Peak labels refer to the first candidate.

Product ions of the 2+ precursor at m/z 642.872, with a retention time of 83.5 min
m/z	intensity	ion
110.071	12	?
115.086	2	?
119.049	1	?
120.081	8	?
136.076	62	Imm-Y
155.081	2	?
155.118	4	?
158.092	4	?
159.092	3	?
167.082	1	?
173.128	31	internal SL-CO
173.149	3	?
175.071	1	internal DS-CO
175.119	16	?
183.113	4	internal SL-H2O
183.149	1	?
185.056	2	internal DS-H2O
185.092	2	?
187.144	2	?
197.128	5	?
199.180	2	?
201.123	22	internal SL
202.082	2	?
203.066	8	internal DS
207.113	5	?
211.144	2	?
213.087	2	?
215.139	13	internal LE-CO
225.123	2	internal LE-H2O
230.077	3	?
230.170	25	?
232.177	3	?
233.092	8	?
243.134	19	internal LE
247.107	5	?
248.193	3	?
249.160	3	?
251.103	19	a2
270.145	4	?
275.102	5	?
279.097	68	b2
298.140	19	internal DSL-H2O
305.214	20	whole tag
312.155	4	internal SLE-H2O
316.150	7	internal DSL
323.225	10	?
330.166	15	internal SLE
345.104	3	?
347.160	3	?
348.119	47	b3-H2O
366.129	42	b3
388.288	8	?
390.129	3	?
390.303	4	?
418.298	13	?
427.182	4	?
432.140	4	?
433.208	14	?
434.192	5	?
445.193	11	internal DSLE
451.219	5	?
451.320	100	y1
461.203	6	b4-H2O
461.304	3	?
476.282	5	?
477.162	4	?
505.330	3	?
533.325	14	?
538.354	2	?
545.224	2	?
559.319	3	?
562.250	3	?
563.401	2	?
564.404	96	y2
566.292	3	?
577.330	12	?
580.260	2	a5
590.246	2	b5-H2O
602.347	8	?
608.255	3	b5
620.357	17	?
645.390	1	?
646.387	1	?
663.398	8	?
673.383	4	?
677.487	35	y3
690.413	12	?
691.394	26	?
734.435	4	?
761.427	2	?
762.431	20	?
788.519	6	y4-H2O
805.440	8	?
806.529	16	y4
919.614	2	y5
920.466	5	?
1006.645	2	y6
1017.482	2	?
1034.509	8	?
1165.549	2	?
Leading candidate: YDSLEILK[TMTpro]
Match confidence: confident, 99%
Modifications: a TMTpro tag on K8
Formula: C53[13C]7H98N10[15N]2O18
Theoretical neutral mass: 1283.7298 Da
Matched intensity: 63%
Bond coverage: 6 of 7
Neutral mass: 1283.729 Da
Order taken from the database: Y1-D2

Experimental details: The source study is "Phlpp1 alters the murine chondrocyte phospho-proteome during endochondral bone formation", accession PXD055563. The sample derives from Mus musculus. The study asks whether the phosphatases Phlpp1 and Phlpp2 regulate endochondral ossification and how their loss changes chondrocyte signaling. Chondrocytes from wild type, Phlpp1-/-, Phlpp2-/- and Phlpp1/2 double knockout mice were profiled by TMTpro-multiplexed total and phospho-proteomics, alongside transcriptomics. Conditions of this sample: material: chondrocytes; extract: total protein (unenriched); fraction: 08. Protein cleavage by trypsin. Spectra were acquired on Orbitrap Fusion Lumos.